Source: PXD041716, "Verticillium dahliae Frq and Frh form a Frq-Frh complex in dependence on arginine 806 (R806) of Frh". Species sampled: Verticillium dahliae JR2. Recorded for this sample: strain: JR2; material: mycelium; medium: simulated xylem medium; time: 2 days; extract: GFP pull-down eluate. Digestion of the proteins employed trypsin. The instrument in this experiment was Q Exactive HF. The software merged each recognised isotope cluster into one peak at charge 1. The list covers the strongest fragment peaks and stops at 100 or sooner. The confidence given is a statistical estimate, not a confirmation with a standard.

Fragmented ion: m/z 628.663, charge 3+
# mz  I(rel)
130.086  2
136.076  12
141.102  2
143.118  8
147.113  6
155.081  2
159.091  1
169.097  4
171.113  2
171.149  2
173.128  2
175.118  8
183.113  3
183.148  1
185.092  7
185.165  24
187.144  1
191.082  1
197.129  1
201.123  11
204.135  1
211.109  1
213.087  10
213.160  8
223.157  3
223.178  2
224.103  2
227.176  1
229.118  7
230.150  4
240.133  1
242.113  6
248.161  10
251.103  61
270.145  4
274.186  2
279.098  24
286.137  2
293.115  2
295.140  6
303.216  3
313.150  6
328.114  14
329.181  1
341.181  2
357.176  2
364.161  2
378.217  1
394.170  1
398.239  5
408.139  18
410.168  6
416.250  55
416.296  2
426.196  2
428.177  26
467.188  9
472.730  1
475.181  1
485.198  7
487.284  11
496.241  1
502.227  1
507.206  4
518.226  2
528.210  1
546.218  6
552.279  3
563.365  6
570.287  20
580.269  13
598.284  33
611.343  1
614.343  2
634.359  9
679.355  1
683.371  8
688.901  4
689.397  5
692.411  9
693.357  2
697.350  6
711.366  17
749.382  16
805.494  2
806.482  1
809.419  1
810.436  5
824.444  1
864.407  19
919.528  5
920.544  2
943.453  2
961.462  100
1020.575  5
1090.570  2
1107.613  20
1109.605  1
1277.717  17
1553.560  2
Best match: LVPGSADGLIPDDFAPATK
Certainty: confident
Not ruled out: -
Modified residues: none | Chemical formula: C85H134N20O28 | Intensity explained: 46% | From protein: Phosphatidylethanolamine-binding protein (BJF96_g6221, A0A2J8FCZ7) | Position in protein: 19-37
Fragment assignments: 130.086 y1-NH3, 147.113 y1, 185.165 a2, 213.160 b2, 224.103 internal PGS-H2O, 230.150 y2-H2O, 240.133 internal APA, 242.113 internal PGS, 248.161 y2, 270.145 internal PAT, 286.137 internal DGL, 313.150 internal PGSA, 328.114 internal PDD, 341.181 internal VPGS, 357.176 internal ADGL, 398.239 y4-H2O, 416.250 y4, 428.177 internal PGSAD, 475.181 internal PDDF, 485.198 internal PGSADG, 487.284 y5, 546.218 internal PDDFA, 634.359 y6, 697.350 b8, 749.382 y7, 810.436 b9, 864.407 y8, 943.453 y9-H2O, 961.462 y9, 1020.575 b11